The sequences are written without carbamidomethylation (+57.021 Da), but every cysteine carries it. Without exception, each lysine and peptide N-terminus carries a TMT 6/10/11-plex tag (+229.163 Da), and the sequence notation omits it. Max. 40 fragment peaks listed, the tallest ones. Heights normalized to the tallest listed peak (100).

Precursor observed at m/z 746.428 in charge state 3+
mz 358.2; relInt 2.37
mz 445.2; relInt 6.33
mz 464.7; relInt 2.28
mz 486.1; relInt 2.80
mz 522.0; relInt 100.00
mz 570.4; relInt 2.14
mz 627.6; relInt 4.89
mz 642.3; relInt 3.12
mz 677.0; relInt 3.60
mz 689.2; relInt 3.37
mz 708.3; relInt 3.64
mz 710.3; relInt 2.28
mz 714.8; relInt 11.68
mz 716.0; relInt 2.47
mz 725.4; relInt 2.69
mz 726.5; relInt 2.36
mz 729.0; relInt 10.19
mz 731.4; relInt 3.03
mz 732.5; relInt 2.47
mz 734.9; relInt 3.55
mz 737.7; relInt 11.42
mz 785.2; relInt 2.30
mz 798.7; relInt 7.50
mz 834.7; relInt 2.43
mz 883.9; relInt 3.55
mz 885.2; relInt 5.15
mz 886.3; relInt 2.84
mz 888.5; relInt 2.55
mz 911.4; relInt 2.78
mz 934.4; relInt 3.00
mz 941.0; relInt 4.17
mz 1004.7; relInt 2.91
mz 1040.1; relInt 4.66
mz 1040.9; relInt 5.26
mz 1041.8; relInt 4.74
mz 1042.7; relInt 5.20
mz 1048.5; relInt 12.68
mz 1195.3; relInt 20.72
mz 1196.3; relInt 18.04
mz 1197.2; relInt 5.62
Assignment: QLVKDPNVENPEQIR 99%
Modified residues: only the fixed ones | Formula: C92[13C]8H167N25[15N]2O30 | Backbone bonds with an ion: 6 of 14 | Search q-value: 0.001 | Taxon: Homo sapiens | Measured neutral mass: 2236.262 Da
Identified fragments: 358.2 = b1, 522.0 = b5++, 642.3 = y5, 677.0 = b8++, 883.9 = y13++, 885.2 = y7, 886.3 = y7 isotope, 911.4 = b12++, 1042.7 = b5, 1195.3 = y10, 1196.3 = y10 isotope

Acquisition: The sample was prepared from Homo sapiens. Experimental condition: run type: fraction series; material: hiPSC-derived pancreatic endocrine cells and adult pancreatic islets (mixed in TMT pool); extract: basic pH reversed-phase peptide fraction. Peptides were produced with trypsin as the protease. Run on Orbitrap Fusion, fragmented with CID. Fragment masses are of low resolution, good to about 0.5 m/z.